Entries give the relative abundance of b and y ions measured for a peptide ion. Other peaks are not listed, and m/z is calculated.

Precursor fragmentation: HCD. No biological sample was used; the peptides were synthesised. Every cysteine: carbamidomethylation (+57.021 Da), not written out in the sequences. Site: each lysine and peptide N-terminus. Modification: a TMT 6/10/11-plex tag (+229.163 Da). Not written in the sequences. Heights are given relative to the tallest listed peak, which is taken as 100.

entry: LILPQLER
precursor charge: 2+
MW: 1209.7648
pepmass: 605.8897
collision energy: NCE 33
mass/charge	Int.	Annotation
175.1190	75	y1
304.1616	4	y2
343.2543	52	b1
417.2456	2	y3
456.3383	52	b2
569.4224	100	b3
642.3569	47	y5
755.4410	31	y6
794.5338	39	b5
868.5251	63	y7
907.6178	18	b6
1036.6604	33	b7

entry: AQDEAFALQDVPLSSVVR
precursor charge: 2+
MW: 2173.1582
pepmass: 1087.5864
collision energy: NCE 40
mass/charge	Int.	Annotation
175.1190	38	y1
274.1874	6	y2
301.2073	39	b1
373.2558	5	y3
429.2659	20	b2
460.2878	7	y4
544.2928	81	b3
547.3198	9	y5
673.3354	47	b4
744.3726	50	b5
757.4567	37	y7
856.5251	100	y8
891.4410	42	b6
962.4781	41	b7
971.5520	9	y9
1075.5621	14	b8
1099.6106	8	y10
1203.6207	5	b9
1212.6947	9	y11
1283.7318	12	y12
1318.6477	24	b10
1417.7161	5	b11
1430.8002	8	y13
1501.8373	9	y14
1630.8799	12	y15
1745.9069	3	y16
1873.9655	2	y17

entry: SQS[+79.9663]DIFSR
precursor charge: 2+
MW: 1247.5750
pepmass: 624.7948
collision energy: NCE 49
mass/charge	Int.	Annotation
175.1190	100	y1
262.1510	25	y2
317.2022	38	b1
409.2194	21	y3
445.2608	23	b2
522.3035	77	y4
637.3304	6	y5
727.2861	4	b4